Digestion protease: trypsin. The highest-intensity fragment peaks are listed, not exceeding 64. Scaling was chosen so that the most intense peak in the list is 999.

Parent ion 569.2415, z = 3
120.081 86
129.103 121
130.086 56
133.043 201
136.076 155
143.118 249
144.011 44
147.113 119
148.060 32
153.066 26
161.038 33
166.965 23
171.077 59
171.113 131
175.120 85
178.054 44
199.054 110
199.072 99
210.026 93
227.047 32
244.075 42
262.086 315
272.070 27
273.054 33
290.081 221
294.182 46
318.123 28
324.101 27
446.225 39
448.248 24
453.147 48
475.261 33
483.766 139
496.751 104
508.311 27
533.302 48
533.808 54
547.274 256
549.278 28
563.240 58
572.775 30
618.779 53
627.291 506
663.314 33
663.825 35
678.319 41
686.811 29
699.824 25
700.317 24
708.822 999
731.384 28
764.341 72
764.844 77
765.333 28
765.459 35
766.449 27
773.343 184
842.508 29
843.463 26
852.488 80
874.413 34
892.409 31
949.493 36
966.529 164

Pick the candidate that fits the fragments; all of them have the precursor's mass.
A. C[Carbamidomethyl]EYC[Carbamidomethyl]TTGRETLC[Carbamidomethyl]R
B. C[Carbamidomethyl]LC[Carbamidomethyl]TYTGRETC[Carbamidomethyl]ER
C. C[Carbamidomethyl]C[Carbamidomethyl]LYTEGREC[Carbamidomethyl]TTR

A, C[Carbamidomethyl]EYC[Carbamidomethyl]TTGRETLC[Carbamidomethyl]R. b and y ions matched: 11 for A, 2 for B and 2 for C.

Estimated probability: 0.99
Peak assignments: a1 (133.043), imm Y (136.076), y1 (175.120), a2 (262.086), b2-H2O (272.070), b2 (290.081), y2-NH3 (318.123), YC[Carbamidomethyl] internal (324.101), y7^2 (446.225), b3 (453.147), y8^2 (496.751), y9^2 (547.274), y4 (549.278), parent-H2O^3 (563.240), y10-NH3^2 (618.779), y10^2 (627.291), y5 (678.319), y11-H2O^2 (699.824), y11-NH3^2 (700.317), y11^2 (708.822), y12-H2O^2 (764.341), y12-H2O^2 iso1 (764.844), y12^2 (773.343), y7-NH3 (874.413)